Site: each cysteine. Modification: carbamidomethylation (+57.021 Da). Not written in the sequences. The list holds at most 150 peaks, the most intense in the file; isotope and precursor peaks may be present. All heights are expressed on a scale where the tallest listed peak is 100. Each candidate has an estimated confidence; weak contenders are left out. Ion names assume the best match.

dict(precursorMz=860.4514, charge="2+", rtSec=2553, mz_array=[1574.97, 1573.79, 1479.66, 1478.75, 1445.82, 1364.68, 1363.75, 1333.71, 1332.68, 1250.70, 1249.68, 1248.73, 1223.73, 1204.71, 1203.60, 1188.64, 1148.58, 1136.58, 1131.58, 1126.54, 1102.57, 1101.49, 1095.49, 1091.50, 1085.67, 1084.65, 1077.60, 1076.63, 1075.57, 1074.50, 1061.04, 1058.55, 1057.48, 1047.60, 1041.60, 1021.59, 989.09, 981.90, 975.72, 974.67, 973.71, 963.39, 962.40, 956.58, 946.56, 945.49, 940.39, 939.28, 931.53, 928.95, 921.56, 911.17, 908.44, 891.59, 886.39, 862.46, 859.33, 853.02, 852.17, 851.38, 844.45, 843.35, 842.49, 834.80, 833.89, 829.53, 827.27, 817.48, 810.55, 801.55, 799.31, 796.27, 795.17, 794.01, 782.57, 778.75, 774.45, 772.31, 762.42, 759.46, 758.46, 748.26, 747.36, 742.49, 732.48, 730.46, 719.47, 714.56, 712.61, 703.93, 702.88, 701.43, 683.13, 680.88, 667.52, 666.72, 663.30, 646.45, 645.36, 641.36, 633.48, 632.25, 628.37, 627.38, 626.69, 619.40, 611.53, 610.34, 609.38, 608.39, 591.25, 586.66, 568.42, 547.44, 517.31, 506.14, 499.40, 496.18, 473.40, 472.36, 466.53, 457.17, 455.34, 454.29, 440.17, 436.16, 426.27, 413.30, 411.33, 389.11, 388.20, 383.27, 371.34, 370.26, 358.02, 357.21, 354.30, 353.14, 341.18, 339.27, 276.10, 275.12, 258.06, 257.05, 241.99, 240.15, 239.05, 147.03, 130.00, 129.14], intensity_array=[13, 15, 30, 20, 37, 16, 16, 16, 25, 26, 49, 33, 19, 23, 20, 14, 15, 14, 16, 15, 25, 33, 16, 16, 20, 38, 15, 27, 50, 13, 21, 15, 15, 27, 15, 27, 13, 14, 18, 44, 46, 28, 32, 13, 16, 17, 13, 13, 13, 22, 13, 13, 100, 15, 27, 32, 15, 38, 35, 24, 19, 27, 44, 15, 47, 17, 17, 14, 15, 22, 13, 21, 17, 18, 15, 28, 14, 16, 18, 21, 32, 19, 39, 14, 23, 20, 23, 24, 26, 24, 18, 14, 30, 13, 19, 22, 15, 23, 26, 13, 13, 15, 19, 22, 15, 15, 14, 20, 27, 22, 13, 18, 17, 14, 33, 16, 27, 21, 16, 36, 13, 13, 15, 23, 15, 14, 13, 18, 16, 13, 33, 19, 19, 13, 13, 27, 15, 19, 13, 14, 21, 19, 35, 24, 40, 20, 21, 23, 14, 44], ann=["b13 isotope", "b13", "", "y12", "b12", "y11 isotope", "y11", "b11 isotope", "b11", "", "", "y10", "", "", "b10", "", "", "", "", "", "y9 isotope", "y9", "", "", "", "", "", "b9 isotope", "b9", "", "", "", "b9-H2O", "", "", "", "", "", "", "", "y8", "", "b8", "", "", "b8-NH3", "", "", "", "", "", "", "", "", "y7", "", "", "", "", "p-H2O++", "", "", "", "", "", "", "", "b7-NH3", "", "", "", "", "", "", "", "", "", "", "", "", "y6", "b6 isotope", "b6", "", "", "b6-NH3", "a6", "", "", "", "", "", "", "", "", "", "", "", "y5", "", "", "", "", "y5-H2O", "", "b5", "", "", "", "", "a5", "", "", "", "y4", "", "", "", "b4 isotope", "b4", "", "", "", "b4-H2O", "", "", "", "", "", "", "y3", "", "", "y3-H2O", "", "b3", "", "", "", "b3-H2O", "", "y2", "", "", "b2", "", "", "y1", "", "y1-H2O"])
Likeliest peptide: KLDDFQSQLQELQK (almost certain)
Formula: C75H122N20O26; Monoisotopic mass: 1718.8839 Da; Precursor error: +2.5 ppm; Backbone bonds with an ion: 12 of 13; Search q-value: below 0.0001; Taxon: Arabidopsis thaliana

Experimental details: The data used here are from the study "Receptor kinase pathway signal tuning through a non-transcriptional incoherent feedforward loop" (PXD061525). Sample source (organism): Arabidopsis thaliana. The study asks how CLE45 peptide signalling through the receptor kinase BAM3 regulates its downstream effector MAKR5 in Arabidopsis vascular development. MAKR5-GFP was immunoprecipitated from wild-type or bam3-2 backgrounds after mock or CLE45 treatment in three experiments (roots, seedlings, VISUAL-assay cotyledons). Interactors and MAKR5 phosphorylation were analysed by LC-MS/MS. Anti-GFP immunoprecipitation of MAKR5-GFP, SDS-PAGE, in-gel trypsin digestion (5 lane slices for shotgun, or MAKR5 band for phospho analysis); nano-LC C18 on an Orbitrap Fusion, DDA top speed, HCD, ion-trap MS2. Experimental condition: treatment: CLE45 peptide; material: roots; dose: 20 nM; time: 3 h treatment; extract: anti-GFP immunoprecipitate, gel lane 15-250 kDa. Cleaved with trypsin. These spectra were measured on Orbitrap Fusion. Fragment m/z values are accurate only to about 0.5.